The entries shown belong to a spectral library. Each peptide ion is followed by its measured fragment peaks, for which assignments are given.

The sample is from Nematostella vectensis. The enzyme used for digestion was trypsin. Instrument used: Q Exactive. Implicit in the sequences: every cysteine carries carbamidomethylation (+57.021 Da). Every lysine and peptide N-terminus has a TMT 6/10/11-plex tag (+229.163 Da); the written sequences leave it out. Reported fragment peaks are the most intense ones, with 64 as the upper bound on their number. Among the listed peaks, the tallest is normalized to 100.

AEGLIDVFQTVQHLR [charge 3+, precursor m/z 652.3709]
101.071 13 Imm-Q
110.071 10 Imm-H
120.081 73 Imm-F
158.092 2 y1-NH3
165.102 7
173.128 3 TV-CO internal
175.119 19 y1
185.091 2
187.107 7 DV-CO internal
201.123 2 TV internal
212.102 4
213.134 2 y3^2+
215.102 2 DV internal
219.149 4
229.118 16 ID internal
230.170 7 whole tag
249.098 2
251.150 3 HL internal
259.107 2
266.124 2 QH internal
273.212 2 a1
276.134 7 FQ internal
288.202 8 y2
301.207 6 b1
359.170 2
376.275 3
379.209 2 QHL internal
408.234 5 y3-NH3
425.261 11 y3
430.249 7 b2
466.240 2 TVQH internal
487.270 22 b3
535.309 4 y4-H2O
536.290 3 y4-NH3
553.319 17 y4
572.359 12 a4
577.271 2
579.324 2
586.410 3
600.354 62 b4
685.444 2 a5
709.409 2
713.438 16 b5
735.424 2 y6-H2O
736.407 3 y6-NH3
753.434 35 y6
756.476 2
827.464 2
828.464 100 b6
846.455 2
863.482 8 y7-H2O
864.469 10 y7-NH3
881.492 28 y7
899.538 3 a7
927.532 22 b7
993.524 5
1010.551 3 y8-H2O
1011.538 5 y8-NH3
1028.561 21 y8
1074.601 4 b8
1127.631 3 y9
1242.656 4 y10
1303.661 3
1303.764 16
Probability: 99%

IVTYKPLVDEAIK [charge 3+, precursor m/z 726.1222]
110.071 4
120.080 5
136.075 3 Imm-Y
158.135 6
175.118 4
176.159 11
183.148 7
188.158 5
211.143 8
229.166 3
230.169 70 whole tag
248.179 9
315.257 9 a1
343.252 18 b1
349.242 11
356.107 6
376.274 31 y1
377.236 11
399.150 3
427.144 11
442.320 8 b2
460.273 6
463.306 3
473.327 3
489.359 7 y2
491.301 3
505.316 6
524.272 4
543.368 6 b3
560.395 7 y3
618.398 7
689.436 14 y4
706.433 4 b4
782.419 8
804.462 10 y5
895.501 5
903.525 5 y6
905.561 3
906.557 11
927.603 10
1001.104 3
1009.615 17
1035.692 6 a5
1063.684 28 b5
1113.665 19 y8
1228.741 5
1229.742 13
1245.830 4 a7
1273.822 9 b7
1293.739 4
1372.890 7 b8
1386.869 100
1450.869 47
1470.930 4 y9
1487.916 18 b9
1616.958 13 b10
1633.980 4 y10
1687.995 9 b11
1735.028 8 y11
1801.078 6 b12
1834.098 12 y12
1862.072 4
1947.186 5
2019.218 42
Probability: 99%

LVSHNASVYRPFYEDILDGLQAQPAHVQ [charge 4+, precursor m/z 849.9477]
101.071 23 Imm-Q
110.071 57 Imm-H
136.075 5 Imm-Y
143.117 8
147.076 6 y1
166.053 8
175.118 13
176.159 7
183.076 5
200.102 8 QA internal
209.139 8 HV-CO internal
229.118 6 y2-NH3
230.169 24 whole tag
237.134 17 HV internal
246.144 6 y2
253.084 5
278.161 6
286.139 11 LDG internal
303.222 7
306.155 26 PAH internal
315.258 6 a1
331.217 18
336.166 8
343.253 15 b1
376.275 7
383.203 27 y3
405.223 20 PAHV internal
417.186 7
442.321 14 b2
505.251 6
516.254 5
529.353 17 b3
551.292 64 y5
604.318 6
616.281 6
638.417 12 a4
648.400 5 b4-H2O
666.411 23 b4
750.387 16 y7
780.454 39 b5
828.422 7
860.434 8
861.419 12 y8-NH3
878.442 5 y8
920.513 9 b7-H2O
938.524 8 b7
971.422 5
1163.576 5 y11
1175.106 9 b18^2+
1203.616 10 b19^2+
1321.670 8
1356.753 9 b10
1369.653 17
1681.846 7
1763.938 5 b13
1892.982 8 b14
1937.029 5
1990.993 9 b15-NH3
2008.008 100 b15
2121.092 15 b16
2235.177 7
2350.203 20
2407.227 31
2492.312 5
Probability: 99%

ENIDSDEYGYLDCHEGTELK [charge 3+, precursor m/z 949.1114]
102.055 8 Imm-E
110.071 83 Imm-H
133.043 11 Imm-C(cam)
136.075 100 Imm-Y
140.047 12
158.135 6
175.118 10
176.159 17
188.159 10
193.096 6 YG-CO internal
221.091 7 YG internal
230.169 69 whole tag
248.180 5
267.108 12 HE internal
270.100 7 CH-CO internal
281.070 5
298.095 20 CH internal
301.242 6
307.105 5
329.237 10
331.216 6 a1
359.211 14 b1
376.274 48 y1
413.124 5 DCH internal
427.136 7 CHE internal
473.254 12 b2
489.358 30 y2
528.331 5
558.341 8 a3
586.338 15 b3
618.400 16 y3
697.400 5
701.364 36 b4
719.446 16 y4
758.463 5 y5-H2O
760.394 4
776.468 80 y5
788.391 8 b5
887.501 12 y6-H2O
895.977 6
903.420 36 b6
905.510 48 y6
917.008 8
917.487 27
1004.470 6 a7
1032.463 43 b7
1042.568 35 y7
1066.562 5
1195.527 16 b8
1202.599 22 y8
1205.596 5
1252.547 44 b9
1317.626 20 y9
1387.616 7 a10
1415.607 17 b10
1430.712 10 y10
1528.705 7 b11
1643.721 18 b12
1650.802 8 y12
1739.852 7
1803.756 6 b13
1879.957 10
2069.843 7 b15
2688.175 7
Probability: 99%